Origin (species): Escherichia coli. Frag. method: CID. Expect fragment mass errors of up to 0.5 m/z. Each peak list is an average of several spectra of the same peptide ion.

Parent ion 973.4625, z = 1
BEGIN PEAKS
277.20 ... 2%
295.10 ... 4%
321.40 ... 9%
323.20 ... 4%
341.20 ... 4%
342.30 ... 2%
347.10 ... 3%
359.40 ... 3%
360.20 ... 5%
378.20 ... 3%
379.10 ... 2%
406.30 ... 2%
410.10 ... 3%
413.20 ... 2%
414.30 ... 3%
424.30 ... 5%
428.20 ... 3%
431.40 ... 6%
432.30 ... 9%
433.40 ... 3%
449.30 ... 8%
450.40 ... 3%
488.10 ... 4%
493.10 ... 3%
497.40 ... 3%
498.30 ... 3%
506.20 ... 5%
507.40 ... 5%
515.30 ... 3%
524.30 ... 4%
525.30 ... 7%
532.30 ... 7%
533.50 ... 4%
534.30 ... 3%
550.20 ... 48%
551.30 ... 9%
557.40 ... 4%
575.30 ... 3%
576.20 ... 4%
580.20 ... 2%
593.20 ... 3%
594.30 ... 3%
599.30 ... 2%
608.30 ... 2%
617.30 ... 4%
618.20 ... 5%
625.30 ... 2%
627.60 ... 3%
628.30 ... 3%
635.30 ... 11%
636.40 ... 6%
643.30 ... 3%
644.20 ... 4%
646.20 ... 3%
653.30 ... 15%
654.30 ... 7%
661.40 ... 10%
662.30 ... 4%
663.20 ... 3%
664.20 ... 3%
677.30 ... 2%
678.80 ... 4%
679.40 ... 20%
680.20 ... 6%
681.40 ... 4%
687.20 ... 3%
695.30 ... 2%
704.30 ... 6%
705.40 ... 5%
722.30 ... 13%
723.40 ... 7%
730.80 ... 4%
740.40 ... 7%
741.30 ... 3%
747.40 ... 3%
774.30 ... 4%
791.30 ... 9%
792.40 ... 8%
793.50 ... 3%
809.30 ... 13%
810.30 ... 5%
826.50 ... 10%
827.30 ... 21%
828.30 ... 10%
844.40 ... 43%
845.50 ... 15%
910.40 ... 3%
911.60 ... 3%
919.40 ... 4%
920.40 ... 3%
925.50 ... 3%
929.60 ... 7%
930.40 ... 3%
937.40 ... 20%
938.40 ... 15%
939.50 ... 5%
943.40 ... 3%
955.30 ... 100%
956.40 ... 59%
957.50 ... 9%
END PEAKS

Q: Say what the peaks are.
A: y5 at 550.20, y6 at 679.40, y7 at 826.50, b5 at 653.30, b7 at 827.30, y4-NH3 at 432.30, y6-H2O at 661.40, b5-H2O at 635.30, b6-H2O at 722.30, y4-NH3 M+1 at 433.40, y5 M+1 at 551.30, b5 M+1 at 654.30, y6-H2O M+1 at 662.30, b6-H2O M+1 at 723.40, b7 M+1 at 828.30

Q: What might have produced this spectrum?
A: FFETQSSK
Estimated confidence: very high, 99%
Next best: nothing close